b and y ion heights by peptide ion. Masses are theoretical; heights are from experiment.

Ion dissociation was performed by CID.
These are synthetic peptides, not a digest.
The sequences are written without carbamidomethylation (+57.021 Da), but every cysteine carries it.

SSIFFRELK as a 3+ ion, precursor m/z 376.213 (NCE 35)
1) 147.113=17 [y1]
2) 175.071=30 [b2]
3) 195.123=1 [y3^2+]
4) 260.197=22 [y2]
5) 273.174=1 [y4^2+]
6) 288.155=3 [b3]
7) 346.708=7 [y5^2+]
8) 369.700=1 [b6^2+]
9) 389.239=1 [y3]
10) 420.242=100 [y6^2+]
11) 434.222=6 [b7^2+]
12) 435.224=1 [b4]
13) 476.784=5 [y7^2+]
14) 490.764=4 [b8^2+]
15) 520.300=34 [y8^2+]
16) 545.341=1 [y4]
17) 582.292=1 [b5]
18) 692.409=1 [y5]
19) 738.393=1 [b6]
20) 839.477=1 [y6]
21) 867.436=1 [b7]
22) 980.520=1 [b8]

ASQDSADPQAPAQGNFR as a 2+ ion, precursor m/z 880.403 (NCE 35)
1) 287.135=1 [b3]
2) 322.187=2 [y2]
3) 402.162=4 [b4]
4) 436.230=2 [y3]
5) 489.194=3 [b5]
6) 493.252=9 [y4]
7) 543.278=2 [y10^2+]
8) 560.231=5 [b6]
9) 600.791=1 [y11^2+]
10) 621.310=6 [y5]
11) 636.310=1 [y12^2+]
12) 675.258=42 [b7]
13) 679.826=1 [y13^2+]
14) 692.347=2 [y6]
15) 737.339=3 [y14^2+]
16) 772.311=3 [b8]
17) 789.400=94 [y7]
18) 801.369=5 [y15^2+]
19) 860.437=23 [y8]
20) 900.369=13 [b9]
21) 971.406=54 [b10]
22) 988.496=2 [y9]
23) 1068.459=3 [b11]
24) 1085.549=100 [y10]
25) 1139.496=4 [b12]
26) 1200.576=20 [y11]
27) 1267.555=8 [b13]
28) 1271.613=7 [y12]
29) 1324.576=1 [b14]
30) 1358.645=4 [y13]
31) 1438.619=2 [b15]
32) 1473.672=2 [y14]
33) 1585.688=3 [b16]

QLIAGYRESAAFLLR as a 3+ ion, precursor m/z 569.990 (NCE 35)
1) 175.119=1 [y1]
2) 201.147=1 [y3^2+]
3) 242.150=4 [b2]
4) 274.681=3 [y4^2+]
5) 288.203=7 [y2]
6) 310.200=9 [y5^2+]
7) 345.719=2 [y6^2+]
8) 355.234=8 [b3]
9) 401.287=16 [y3]
10) 426.271=3 [b4]
11) 453.756=1 [y8^2+]
12) 466.253=9 [b8^2+]
13) 483.293=1 [b5]
14) 509.769=2 [b9^2+]
15) 531.806=22 [y9^2+]
16) 545.288=3 [b10^2+]
17) 548.355=24 [y4]
18) 580.807=1 [b11^2+]
19) 613.338=18 [y10^2+]
20) 619.393=26 [y5]
21) 641.849=46 [y11^2+]
22) 646.356=4 [b6]
23) 654.341=2 [b12^2+]
24) 677.367=96 [y12^2+]
25) 690.430=7 [y6]
26) 710.883=1 [b13^2+]
27) 733.909=100 [y13^2+]
28) 767.425=1 [b14^2+]
29) 777.462=3 [y7]
30) 790.451=2 [y14^2+]
31) 802.457=1 [b7]
32) 906.504=2 [y8]
33) 931.500=1 [b8]
34) 1089.569=1 [b10]
35) 1225.669=1 [y10]

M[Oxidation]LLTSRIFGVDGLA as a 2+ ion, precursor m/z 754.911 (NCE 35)
1) 260.160=1 [y3]
2) 261.127=1 [b2]
3) 374.211=4 [b3]
4) 375.187=12 [y4]
5) 416.241=1 [b7^2+]
6) 474.256=2 [y5]
7) 474.269=2 [y9^2+]
8) 475.258=2 [b4]
9) 518.286=1 [b9^2+]
10) 531.277=12 [y6]
11) 562.291=2 [b5]
12) 567.821=9 [b10^2+]
13) 568.309=5 [y11^2+]
14) 624.851=5 [y12^2+]
15) 625.334=18 [b11^2+]
16) 653.845=58 [b12^2+]
17) 678.346=16 [y7]
18) 681.393=4 [y13^2+]
19) 710.387=100 [b13^2+]
20) 718.392=7 [b6]
21) 791.430=2 [y8]
22) 831.476=13 [b7]
23) 947.531=2 [y9]
24) 978.544=26 [b8]
25) 1034.563=3 [y10]
26) 1035.566=4 [b9]
27) 1134.634=56 [b10]
28) 1135.611=40 [y11]
29) 1248.695=3 [y12]
30) 1249.661=6 [b11]
31) 1306.682=3 [b12]

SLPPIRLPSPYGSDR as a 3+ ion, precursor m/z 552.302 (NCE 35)
1) 175.119=1 [y1]
2) 189.093=1 [y3^2+]
3) 201.123=12 [b2]
4) 217.603=1 [y4^2+]
5) 298.176=2 [b3]
6) 299.135=1 [y5^2+]
7) 332.711=1 [b6^2+]
8) 347.661=2 [y6^2+]
9) 377.178=1 [y3]
10) 389.253=1 [b7^2+]
11) 391.177=1 [y7^2+]
12) 395.229=1 [b4]
13) 434.199=1 [y4]
14) 437.779=2 [b8^2+]
15) 439.704=1 [y8^2+]
16) 481.295=2 [b9^2+]
17) 496.246=3 [y9^2+]
18) 508.313=2 [b5]
19) 529.821=4 [b10^2+]
20) 574.296=2 [y10^2+]
21) 597.263=2 [y5]
22) 611.353=2 [b11^2+]
23) 630.838=4 [y11^2+]
24) 679.365=35 [y12^2+]
25) 683.380=1 [b13^2+]
26) 694.315=2 [y6]
27) 727.891=100 [y13^2+]
28) 777.498=2 [b7]
29) 781.348=1 [y7]
30) 784.433=1 [y14^2+]
31) 874.551=1 [b8]
32) 878.400=2 [y8]
33) 961.583=1 [b9]
34) 991.484=1 [y9]

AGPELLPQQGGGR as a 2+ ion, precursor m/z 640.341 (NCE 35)
1) 226.119=1 [b3]
2) 232.140=1 [y2]
3) 289.162=1 [y3]
4) 346.183=3 [y4]
5) 350.180=1 [y7^2+]
6) 355.161=3 [b4]
7) 463.264=1 [y9^2+]
8) 468.245=12 [b5]
9) 474.242=2 [y5]
10) 527.786=1 [y10^2+]
11) 576.312=20 [y11^2+]
12) 581.329=55 [b6]
13) 602.300=1 [y6]
14) 604.823=1 [y12^2+]
15) 678.382=1 [b7]
16) 699.353=100 [y7]
17) 806.441=1 [b8]
18) 812.437=27 [y8]
19) 925.521=6 [y9]
20) 934.499=2 [b9]
21) 991.521=1 [b10]
22) 1048.542=1 [b11]
23) 1054.564=1 [y10]
24) 1105.564=1 [b12]
25) 1151.617=1 [y11]

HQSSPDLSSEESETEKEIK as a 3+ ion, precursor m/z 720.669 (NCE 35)
1) 259.171=1 [y4^2+]
2) 260.197=11 [y2]
3) 266.125=11 [b2]
4) 269.124=1 [b5^2+]
5) 353.157=1 [b3]
6) 374.216=3 [y6^2+]
7) 383.180=3 [b7^2+]
8) 389.239=2 [y3]
9) 426.696=2 [b8^2+]
10) 438.737=1 [y7^2+]
11) 440.189=3 [b4]
12) 470.212=1 [b9^2+]
13) 482.253=8 [y8^2+]
14) 517.334=9 [y4]
15) 534.733=1 [b10^2+]
16) 546.775=4 [y9^2+]
17) 599.255=2 [b11^2+]
18) 611.296=4 [y10^2+]
19) 642.771=1 [b12^2+]
20) 646.377=4 [y5]
21) 652.269=11 [b6]
22) 654.812=6 [y11^2+]
23) 698.328=10 [y12^2+]
24) 707.292=1 [b13^2+]
25) 747.425=8 [y6]
26) 754.870=7 [y13^2+]
27) 757.816=2 [b14^2+]
28) 765.353=10 [b7]
29) 812.383=1 [y14^2+]
30) 822.337=1 [b15^2+]
31) 852.385=16 [b8]
32) 860.910=12 [y15^2+]
33) 876.467=3 [y7]
34) 886.384=4 [b16^2+]
35) 904.426=15 [y16^2+]
36) 939.417=9 [b9]
37) 947.942=100 [y17^2+]
38) 950.906=59 [b17^2+]
39) 963.499=12 [y8]
40) 1007.448=19 [b18^2+]
41) 1011.971=28 [y18^2+]
42) 1068.459=4 [b10]
43) 1092.542=7 [y9]
44) 1197.502=4 [b11]
45) 1221.584=3 [y10]
46) 1284.534=1 [b12]
47) 1308.617=3 [y11]
48) 1395.649=3 [y12]
49) 1413.576=2 [b13]
50) 1508.733=1 [y13]
51) 1514.624=1 [b14]
52) 1643.667=1 [b15]
53) 1720.812=1 [y15]

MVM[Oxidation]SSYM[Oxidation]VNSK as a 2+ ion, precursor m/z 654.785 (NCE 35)
1) 231.116=8 [b2]
2) 234.145=5 [y2]
3) 348.188=17 [y3]
4) 378.152=26 [b3]
5) 379.181=2 [y6^2+]
6) 447.256=17 [y4]
7) 465.184=4 [b4]
8) 466.213=1 [y8^2+]
9) 539.731=100 [y9^2+]
10) 552.216=10 [b5]
11) 589.265=19 [y10^2+]
12) 594.292=19 [y5]
13) 715.279=3 [b6]
14) 757.355=41 [y6]
15) 844.387=28 [y7]
16) 862.314=10 [b7]
17) 931.419=78 [y8]
18) 961.383=16 [b8]
19) 1075.426=9 [b9]
20) 1078.454=46 [y9]
21) 1162.458=5 [b10]
22) 1177.523=2 [y10]

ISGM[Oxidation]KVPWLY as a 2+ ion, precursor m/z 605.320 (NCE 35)
1) 182.081=3 [y1]
2) 201.123=2 [b2]
3) 258.145=1 [b3]
4) 295.165=13 [y2]
5) 365.202=1 [b7^2+]
6) 403.234=1 [y6^2+]
7) 405.180=3 [b4]
8) 458.241=20 [b8^2+]
9) 481.245=2 [y3]
10) 514.784=100 [b9^2+]
11) 533.275=7 [b5]
12) 548.778=8 [y9^2+]
13) 578.297=66 [y4]
14) 632.344=65 [b6]
15) 677.366=3 [y5]
16) 729.396=3 [b7]
17) 805.461=3 [y6]
18) 915.476=24 [b8]
19) 952.496=1 [y7]
20) 1009.518=11 [y8]
21) 1028.560=12 [b9]
22) 1096.550=4 [y9]

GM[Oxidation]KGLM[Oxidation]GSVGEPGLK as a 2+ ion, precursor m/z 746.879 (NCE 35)
1) 260.197=3 [y2]
2) 317.218=3 [y3]
3) 333.159=3 [b3]
4) 390.181=3 [b4]
5) 393.721=1 [y8^2+]
6) 414.271=100 [y4]
7) 422.232=1 [y9^2+]
8) 447.215=1 [b9^2+]
9) 495.750=1 [y10^2+]
10) 503.265=18 [b5]
11) 540.247=1 [b11^2+]
12) 543.314=7 [y5]
13) 552.292=1 [y11^2+]
14) 580.803=2 [y12^2+]
15) 600.335=31 [y6]
16) 617.284=2 [b13^2+]
17) 644.850=76 [y13^2+]
18) 650.300=12 [b6]
19) 673.826=10 [b14^2+]
20) 699.404=11 [y7]
21) 707.321=8 [b7]
22) 718.368=9 [y14^2+]
23) 786.436=8 [y8]
24) 794.354=4 [b8]
25) 843.457=44 [y9]
26) 893.422=13 [b9]
27) 950.443=4 [b10]
28) 990.492=27 [y10]
29) 1079.486=68 [b11]
30) 1103.577=9 [y11]
31) 1160.598=51 [y12]
32) 1176.539=2 [b12]
33) 1233.560=2 [b13]
34) 1288.693=4 [y13]
35) 1346.644=10 [b14]

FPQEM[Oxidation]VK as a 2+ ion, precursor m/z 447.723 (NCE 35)
1) 147.113=2 [y1]
2) 245.128=5 [b2]
3) 246.181=2 [y2]
4) 325.663=3 [y5^2+]
5) 373.187=2 [b3]
6) 374.189=100 [y6^2+]
7) 393.217=3 [y3]
8) 502.230=2 [b4]
9) 522.259=6 [y4]
10) 649.265=1 [b5]
11) 650.318=20 [y5]
12) 747.371=9 [y6]
13) 748.333=6 [b6]